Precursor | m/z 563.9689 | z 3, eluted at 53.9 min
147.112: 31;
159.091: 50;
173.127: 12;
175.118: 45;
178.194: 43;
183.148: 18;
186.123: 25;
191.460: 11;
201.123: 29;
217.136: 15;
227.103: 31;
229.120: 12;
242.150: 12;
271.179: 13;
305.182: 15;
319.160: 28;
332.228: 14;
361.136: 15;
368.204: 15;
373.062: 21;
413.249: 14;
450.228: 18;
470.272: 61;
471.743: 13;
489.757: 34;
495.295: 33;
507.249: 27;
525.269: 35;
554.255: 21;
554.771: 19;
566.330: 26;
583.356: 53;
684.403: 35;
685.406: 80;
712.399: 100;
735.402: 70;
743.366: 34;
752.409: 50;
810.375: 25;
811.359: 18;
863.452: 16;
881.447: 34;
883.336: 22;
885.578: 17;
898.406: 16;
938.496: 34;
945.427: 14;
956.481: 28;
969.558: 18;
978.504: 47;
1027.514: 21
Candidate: ARLEIEPEWAYGKK
How sure: near certain
Mass error: -2.2 ppm; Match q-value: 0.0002; Protein: Peptidyl-prolyl cis-trans isomerase FKBP3 (FKBP3, Q00688); Location: 188-201; Protein's organism: Homo sapiens; Precursor neutral mass: 1688.885 Da
Interpreted peaks: 147.112 (y1), 159.091 (Imm-W), 332.228 (y3), 470.272 (b4), 489.757 (y8++), 495.295 (y4), 566.330 (y5), 583.356 (b5), 684.403 (a6), 712.399 (b6), 752.409 (y6), 881.447 (y7), 938.496 (b8), 978.504 (y8)

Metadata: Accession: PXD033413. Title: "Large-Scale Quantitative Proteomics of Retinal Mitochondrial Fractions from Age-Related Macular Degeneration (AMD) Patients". The sample was prepared from Homo sapiens. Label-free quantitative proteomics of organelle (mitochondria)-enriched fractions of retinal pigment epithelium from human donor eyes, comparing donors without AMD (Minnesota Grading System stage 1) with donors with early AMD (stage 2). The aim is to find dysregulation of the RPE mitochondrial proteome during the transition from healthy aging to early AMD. Recorded for this sample: material: retinal pigment epithelium, organelle-enriched fraction; clinical group: no AMD (Minnesota Grading System stage 1). The protease used was trypsin. Analysis was carried out on Orbitrap Fusion Lumos.